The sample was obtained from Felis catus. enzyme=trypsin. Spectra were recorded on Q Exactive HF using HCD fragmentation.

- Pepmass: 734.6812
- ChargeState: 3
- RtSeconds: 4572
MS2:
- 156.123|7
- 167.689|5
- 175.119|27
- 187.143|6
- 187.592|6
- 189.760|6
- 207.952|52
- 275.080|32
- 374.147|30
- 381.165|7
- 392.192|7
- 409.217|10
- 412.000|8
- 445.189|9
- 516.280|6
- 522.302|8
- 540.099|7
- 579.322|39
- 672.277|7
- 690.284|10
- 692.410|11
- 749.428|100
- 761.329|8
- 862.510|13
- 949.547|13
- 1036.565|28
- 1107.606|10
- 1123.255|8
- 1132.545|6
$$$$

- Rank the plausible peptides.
  C(+57.02)NVASSAAC(+57.02)SSASSLGLGLAYR
Reliability: 99%
Competing matches: n/a

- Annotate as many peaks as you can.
  749.428 is y7, 579.322 is y5, 275.080 is b2, 374.147 is b3, 1036.565 is y10, 175.119 is y1, 862.510 is y8, 949.547 is y9, 692.410 is y6, 1107.606 is y11, 690.284 is b7, 409.217 is y3, 445.189 is b4, 522.302 is y4, 761.329 is b8, 392.192 is y3-NH3, 672.277 is b7-H2O

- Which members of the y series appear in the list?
  y1, y3, y4, y5, y6, y7, y8, y9, y10 and y11.

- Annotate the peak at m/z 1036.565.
  The peak at m/z 1036.565 is assigned to y10, which represents the last 10 residues (SSLGLGLAYR), charge 1+.